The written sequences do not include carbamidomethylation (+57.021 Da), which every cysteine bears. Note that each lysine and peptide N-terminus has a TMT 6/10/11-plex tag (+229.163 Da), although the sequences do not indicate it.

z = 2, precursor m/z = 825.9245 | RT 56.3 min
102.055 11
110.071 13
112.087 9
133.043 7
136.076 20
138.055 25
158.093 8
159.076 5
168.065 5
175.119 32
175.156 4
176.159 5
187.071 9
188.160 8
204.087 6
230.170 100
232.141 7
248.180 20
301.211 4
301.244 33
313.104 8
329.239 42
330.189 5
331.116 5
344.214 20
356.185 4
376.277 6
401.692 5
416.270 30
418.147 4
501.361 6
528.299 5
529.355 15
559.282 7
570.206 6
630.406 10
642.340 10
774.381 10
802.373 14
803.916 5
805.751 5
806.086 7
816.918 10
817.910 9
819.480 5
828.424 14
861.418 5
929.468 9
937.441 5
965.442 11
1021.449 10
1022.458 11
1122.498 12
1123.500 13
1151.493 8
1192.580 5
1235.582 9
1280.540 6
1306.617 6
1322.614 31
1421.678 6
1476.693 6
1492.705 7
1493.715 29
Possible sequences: {"VSITCSGRSNNIGG": "85%"}
Modified residues: only the fixed ones; Species: Bos taurus; Termini: one end was not made by the enzyme; Order taken from the database: G7-G14
Annotated peaks:
mz,ion
112.087,imm(R-NH3)
133.043,imm(C(cam))
230.170,tag ion
301.244,a1
329.239,b1
416.270,b2
501.361,a3
529.355,b3
630.406,b4
774.381,y8
816.918,precursor-H2O²⁺
861.418,y9
1021.449,y10
1022.458,y10 isotope
1122.498,y11
1123.500,y11 isotope
1235.582,y12
1322.614,y13

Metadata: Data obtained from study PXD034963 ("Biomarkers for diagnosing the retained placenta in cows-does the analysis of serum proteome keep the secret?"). Species of origin: Bos taurus. The study asked whether the serum proteome of dairy cows reveals biomarkers of retained placenta. Serum collected 12-24 h after calving from 9 cows with retained placenta and 6 with physiologic puerperium was compared by TMT-labelled LC-MS/MS, with each run holding five samples plus a pooled internal standard. Sample details: material: serum; time: 12-24 h after calving; mixed groups: retained placenta and physiologic puerperium samples plus pooled internal standard. Proteins were subjected to digestion with trypsin. The peptides were measured on Q Exactive.